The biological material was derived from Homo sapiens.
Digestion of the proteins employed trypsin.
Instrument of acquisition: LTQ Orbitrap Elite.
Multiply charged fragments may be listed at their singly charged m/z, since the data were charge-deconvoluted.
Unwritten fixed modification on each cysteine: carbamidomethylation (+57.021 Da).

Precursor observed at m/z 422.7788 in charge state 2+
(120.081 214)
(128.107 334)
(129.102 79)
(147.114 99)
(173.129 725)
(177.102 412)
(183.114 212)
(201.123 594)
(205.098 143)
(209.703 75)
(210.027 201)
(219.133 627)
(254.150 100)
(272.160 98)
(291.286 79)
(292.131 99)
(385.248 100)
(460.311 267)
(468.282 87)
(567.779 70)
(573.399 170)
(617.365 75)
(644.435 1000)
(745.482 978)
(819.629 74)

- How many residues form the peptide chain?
  Residues: 8.

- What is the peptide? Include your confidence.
  1. VTAISLIK (near certain, 99%)

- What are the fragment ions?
  129.10	y(1)-H2O
147.11	y(1)
173.13	a(2)
183.11	b(2)-H2O
201.12	b(2)
254.15	b(3)-H2O
272.16	b(3)
385.25	b(4)
460.31	y(4)
573.40	y(5)
644.44	y(6)
745.48	y(7)

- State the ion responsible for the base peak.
  m/z 644.435 is y(6): the last 6 residues (AISLIK), charge 1+.

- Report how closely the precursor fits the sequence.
  The calculated m/z is 422.7788, so the error is +0.1 ppm.

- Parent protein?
  Cleavage and polyadenylation specificity factor subunit 6 (CPSF6, Q16630), residues 449 to 456.

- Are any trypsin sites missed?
  Count: 0.